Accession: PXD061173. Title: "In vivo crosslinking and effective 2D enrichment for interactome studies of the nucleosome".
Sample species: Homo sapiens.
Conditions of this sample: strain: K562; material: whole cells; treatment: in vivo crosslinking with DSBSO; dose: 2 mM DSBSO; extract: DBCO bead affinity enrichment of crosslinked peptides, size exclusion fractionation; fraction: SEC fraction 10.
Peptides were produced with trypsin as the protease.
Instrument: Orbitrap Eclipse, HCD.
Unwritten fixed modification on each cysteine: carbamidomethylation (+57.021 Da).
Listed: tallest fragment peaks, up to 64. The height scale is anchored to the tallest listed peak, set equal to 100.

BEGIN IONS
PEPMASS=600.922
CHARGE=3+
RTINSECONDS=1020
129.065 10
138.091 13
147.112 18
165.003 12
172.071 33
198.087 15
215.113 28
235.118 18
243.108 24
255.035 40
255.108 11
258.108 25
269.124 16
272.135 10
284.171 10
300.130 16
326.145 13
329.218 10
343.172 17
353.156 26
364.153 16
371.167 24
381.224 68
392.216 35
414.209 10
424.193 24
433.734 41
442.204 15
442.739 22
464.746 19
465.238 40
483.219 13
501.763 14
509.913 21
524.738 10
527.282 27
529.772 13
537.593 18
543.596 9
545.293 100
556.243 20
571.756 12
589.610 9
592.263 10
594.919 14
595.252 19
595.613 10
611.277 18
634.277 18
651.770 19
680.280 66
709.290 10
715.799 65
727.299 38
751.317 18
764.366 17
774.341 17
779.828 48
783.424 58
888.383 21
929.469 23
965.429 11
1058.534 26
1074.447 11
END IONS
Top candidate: GGGAGAAGGGGGGENYDDPHK
Probability correct: 0.99
Other contenders: none in contention
Chemical formula: C72H105N25O30
Calculated monoisotopic mass: 1799.7459 Da
Intensity explained: 46%
Bonds covered: 14 of 20
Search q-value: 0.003
From protein: Heterogeneous nuclear ribonucleoprotein L (HNRNPL, P14866)
Residues: 77-97
Organism: Homo sapiens
Measured neutral mass: 1799.744 Da
Cleavage: one end was not made by the enzyme
Residues the ladder does not order: G13-E14
Labelled peaks: y(1) (147.11) | y(2) (284.17) | y(3) (381.22) | y(5) (611.28) | y(6) (774.34) | y(7) (888.38) | y(9) (1074.45) | y(13)^2 (651.77) | y(14)^2 (680.28) | y(15)^2 (715.80) | y(16)^2 (751.32) | y(17)^2 (779.83) | b(3) (172.07) | b(4) (243.11) | b(5) (300.13) | b(6) (371.17) | b(7) (442.20) | b(9) (556.24) | b(6)-H2O (353.16) | b(7)-H2O (424.19) | a(4) (215.11) | a(5) (272.14) | a(6) (343.17) | a(7) (414.21) | p-H2O^3 (594.92) | internal GA (129.07) | internal PH (235.12) | p-H2O^3 iso1 (595.25)